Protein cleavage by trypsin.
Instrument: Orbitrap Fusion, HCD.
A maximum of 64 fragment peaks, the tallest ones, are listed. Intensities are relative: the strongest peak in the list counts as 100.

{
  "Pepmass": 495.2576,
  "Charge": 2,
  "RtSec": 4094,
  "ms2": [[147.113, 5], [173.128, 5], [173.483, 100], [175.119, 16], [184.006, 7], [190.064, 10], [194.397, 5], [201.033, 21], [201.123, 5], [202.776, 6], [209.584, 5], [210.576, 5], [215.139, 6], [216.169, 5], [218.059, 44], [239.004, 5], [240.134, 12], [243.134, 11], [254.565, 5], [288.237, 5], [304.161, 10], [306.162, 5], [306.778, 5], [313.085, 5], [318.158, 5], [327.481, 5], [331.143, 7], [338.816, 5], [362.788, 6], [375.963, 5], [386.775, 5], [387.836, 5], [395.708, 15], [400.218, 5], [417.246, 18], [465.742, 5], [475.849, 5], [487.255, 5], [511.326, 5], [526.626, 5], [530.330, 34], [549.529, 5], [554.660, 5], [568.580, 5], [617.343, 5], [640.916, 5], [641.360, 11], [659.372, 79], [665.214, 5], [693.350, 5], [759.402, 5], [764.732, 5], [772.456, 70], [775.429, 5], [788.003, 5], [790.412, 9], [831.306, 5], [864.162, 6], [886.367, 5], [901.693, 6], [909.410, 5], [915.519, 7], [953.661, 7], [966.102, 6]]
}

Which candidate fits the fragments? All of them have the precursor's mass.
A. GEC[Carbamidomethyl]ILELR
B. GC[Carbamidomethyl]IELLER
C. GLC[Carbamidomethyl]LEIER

Answer: B

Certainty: very strong, 99%
Explained peaks: 175.12 -> y1, 190.06 -> a2, 215.14 -> int. IE-CO, 218.06 -> b2, 243.13 -> int. IE, 304.16 -> y2, 331.14 -> b3, 400.22 -> y3-NH3, 417.25 -> y3, 530.33 -> y4, 641.36 -> y5-H2O, 659.37 -> y5, 772.46 -> y6